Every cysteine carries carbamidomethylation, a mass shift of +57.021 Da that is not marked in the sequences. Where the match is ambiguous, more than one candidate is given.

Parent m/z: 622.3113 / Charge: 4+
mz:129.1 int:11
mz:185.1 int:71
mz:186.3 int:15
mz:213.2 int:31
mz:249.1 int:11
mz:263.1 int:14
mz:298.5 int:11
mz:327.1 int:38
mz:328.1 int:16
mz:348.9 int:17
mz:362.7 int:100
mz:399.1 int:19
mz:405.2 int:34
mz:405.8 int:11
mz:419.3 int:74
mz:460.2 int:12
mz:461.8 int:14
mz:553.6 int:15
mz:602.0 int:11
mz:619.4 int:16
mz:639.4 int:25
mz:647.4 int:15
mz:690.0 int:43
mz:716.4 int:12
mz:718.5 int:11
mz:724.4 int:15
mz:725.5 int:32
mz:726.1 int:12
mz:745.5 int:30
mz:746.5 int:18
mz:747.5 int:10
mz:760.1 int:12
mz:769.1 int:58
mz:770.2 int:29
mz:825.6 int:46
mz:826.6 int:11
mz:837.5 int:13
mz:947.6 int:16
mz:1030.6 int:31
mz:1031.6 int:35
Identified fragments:
mz,ion
263.1,b4^2+
327.1,b6^2+
362.7,b7^2+
419.3,y3
553.6,y10^2+
619.4,y5
639.4,y12^2+
647.4,b20^3+
690.0,y13^2+
724.4,b7
725.5,y14^2+
760.1,y15-18^2+
769.1,y15^2+
825.6,y16^2+
837.5,b8
947.6,y8
Interpretation: (+43.01)-RMGHAGAIISATGDSAAEKAEIMR
Confidence: 60%
Other candidates: nothing close
Observed mass: 2485.216 Da

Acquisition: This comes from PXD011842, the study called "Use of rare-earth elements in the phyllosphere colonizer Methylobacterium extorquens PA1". This one is from Methylorubrum extorquens PA1. The proteins were cleaved with trypsin. Fragment spectra were generated by HCD and measured on Orbitrap Fusion. The fragment scans are low resolution (about ±0.5 m/z).